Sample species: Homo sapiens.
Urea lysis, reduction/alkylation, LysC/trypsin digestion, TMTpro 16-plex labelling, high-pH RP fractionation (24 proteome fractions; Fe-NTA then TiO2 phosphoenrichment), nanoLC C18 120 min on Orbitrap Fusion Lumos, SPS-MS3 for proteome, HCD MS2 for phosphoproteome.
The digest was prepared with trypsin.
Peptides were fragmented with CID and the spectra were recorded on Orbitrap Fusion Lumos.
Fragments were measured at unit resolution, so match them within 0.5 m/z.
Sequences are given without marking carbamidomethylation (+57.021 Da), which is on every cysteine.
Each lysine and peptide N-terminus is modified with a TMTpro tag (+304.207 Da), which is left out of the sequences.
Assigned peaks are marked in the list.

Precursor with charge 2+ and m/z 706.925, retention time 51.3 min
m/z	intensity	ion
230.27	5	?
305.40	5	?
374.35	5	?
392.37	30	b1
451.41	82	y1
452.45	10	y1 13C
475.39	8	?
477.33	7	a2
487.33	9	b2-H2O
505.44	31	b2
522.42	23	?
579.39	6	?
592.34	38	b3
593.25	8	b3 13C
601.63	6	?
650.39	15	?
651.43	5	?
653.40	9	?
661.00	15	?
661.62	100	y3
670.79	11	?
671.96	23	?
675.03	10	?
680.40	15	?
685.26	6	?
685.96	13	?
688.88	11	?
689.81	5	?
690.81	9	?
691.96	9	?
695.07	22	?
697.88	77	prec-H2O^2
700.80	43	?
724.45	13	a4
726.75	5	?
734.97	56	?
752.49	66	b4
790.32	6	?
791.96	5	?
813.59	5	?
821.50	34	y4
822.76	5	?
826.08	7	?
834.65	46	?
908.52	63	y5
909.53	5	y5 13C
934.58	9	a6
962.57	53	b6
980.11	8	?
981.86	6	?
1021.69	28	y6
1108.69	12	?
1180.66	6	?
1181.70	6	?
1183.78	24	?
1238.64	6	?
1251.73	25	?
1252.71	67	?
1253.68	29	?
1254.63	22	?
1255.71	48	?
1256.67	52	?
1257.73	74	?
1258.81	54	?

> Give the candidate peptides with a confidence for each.
SISCPLK
Chance of being right: 95%